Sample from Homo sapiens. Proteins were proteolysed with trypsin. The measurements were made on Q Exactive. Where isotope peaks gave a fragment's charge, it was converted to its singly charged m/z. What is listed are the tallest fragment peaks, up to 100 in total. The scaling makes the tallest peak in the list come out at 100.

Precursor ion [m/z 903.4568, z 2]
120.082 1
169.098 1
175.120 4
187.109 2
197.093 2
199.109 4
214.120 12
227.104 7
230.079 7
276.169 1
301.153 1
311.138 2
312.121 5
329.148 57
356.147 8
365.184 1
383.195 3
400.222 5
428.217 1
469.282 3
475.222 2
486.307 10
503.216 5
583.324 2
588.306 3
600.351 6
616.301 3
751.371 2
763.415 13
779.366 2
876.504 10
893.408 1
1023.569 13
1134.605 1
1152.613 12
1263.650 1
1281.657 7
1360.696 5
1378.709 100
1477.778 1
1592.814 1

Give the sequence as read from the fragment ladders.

The precursor is at m/z 903.4568, its charge is 2+, and its neutral mass is 1804.899 Da.

With water plus a proton (19.018) as the starting point, the y ladder from the C-terminus reads:
y1 175.120: +156.102 = R
y2 276.169: +101.049 = T
y4 486.307: +210.138 = tentatively L/I + P, order unknown
y5 600.351: +114.044 = N
y6 763.415: +163.064 = Y
y7 876.504: +113.089 = L/I
y8 1023.569: +147.065 = F
y9 1152.613: +129.044 = E
y10 1281.657: +129.044 = E
y11 1378.709: +97.052 = P
y12 1477.778: +99.069 = V
y13 1592.814: +115.036 = D
End of the y ladder to MH+: 213.09 = tentatively N + V, order unknown

We read the b series from the N-terminus, starting from a proton (1.007):
b2 214.120: +213.113 = tentatively G + R, or N + V, order unknown
b3 329.148: +115.028 = D
b4 428.217: +99.069 = V

The steps fix (213.113 Da)DVPEEFLYN(210.138 Da)TR, where a mass stands for residues that they leave open. Read L as L or I.

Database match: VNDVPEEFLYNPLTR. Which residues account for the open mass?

VN weighs 213.111, for the gap of 213.113.
PL weighs 210.137, for the gap of 210.138.
Calculated mass 1804.900 Da; observed 1804.899 Da.

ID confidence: confident, 99%
Peaks accounted for: {"120.082": "imm F", "175.120": "y1", "197.093": "b2-NH3", "199.109": "internal PE-CO", "214.120": "b2", "227.104": "internal PE", "230.079": "internal ND", "276.169": "y2", "301.153": "a3", "311.138": "b3-H2O", "312.121": "b3-NH3", "329.148": "b3", "356.147": "internal PEE", "400.222": "a4", "428.217": "b4", "469.282": "y4-NH3", "486.307": "y4", "503.216": "internal PEEF", "583.324": "y5-NH3", "600.351": "y5", "616.301": "internal PEEFL", "763.415": "y6", "779.366": "internal PEEFLY", "876.504": "y7", "1023.569": "y8", "1134.605": "y9-H2O", "1152.613": "y9", "1263.650": "y10-H2O", "1281.657": "y10", "1360.696": "y11-H2O", "1378.709": "y11", "1477.778": "y12", "1592.814": "y13"}